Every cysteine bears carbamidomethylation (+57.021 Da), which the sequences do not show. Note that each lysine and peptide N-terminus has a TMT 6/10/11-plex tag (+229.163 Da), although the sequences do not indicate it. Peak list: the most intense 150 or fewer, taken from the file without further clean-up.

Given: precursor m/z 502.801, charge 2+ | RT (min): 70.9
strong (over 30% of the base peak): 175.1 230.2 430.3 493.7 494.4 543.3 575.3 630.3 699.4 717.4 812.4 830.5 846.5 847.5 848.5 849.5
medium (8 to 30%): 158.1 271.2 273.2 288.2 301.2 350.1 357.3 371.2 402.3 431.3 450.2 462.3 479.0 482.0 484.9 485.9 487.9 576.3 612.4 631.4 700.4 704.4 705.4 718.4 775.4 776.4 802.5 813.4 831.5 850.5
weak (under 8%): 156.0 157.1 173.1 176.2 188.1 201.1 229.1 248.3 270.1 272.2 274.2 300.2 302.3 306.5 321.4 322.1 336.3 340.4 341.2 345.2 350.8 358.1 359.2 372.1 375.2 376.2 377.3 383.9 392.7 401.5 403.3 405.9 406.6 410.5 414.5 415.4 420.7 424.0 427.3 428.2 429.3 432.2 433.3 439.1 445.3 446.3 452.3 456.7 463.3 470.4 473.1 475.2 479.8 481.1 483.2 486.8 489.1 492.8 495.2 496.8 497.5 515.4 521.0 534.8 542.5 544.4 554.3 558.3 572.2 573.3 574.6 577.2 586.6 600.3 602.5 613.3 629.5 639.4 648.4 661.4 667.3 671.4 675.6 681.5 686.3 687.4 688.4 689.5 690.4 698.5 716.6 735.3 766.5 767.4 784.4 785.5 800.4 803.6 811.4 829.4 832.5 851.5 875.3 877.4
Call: AEISSIR
Probability correct: 50%
Could also be: AELSSIR (confidence 50%)
Ion assignments (first sequence):
y1-NH3	158.1
y1	175.1
y2-NH3	271.2
a1	273.2
y2	288.2
b1	301.2
y3-H2O	357.3
y3	375.2
a2	402.3
b2	430.3
b2 13C	431.3
y4	462.3
y4 13C	463.3
prec-H2O++	493.7
a3	515.4
b3	543.3
b3 13C	544.4
y5-NH3	558.3
y5	575.3
y5 13C	576.3
b4-H2O	612.4
b4-H2O 13C	613.3
b4	630.3
b4 13C	631.4
b5-H2O	699.4
b5-H2O 13C	700.4
y6	704.4
y6 13C	705.4
b5	717.4
b5 13C	718.4
a6	802.5
b6-H2O	812.4
b6-H2O 13C	813.4
b6	830.5
b6 13C	831.5

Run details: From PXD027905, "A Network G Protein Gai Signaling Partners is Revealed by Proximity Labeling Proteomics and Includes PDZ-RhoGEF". Biological source: Homo sapiens. The protease here was trypsin. Which instrument and fragmentation? Orbitrap Fusion and CID. Fragments were measured at unit resolution, so match them within 0.5 m/z.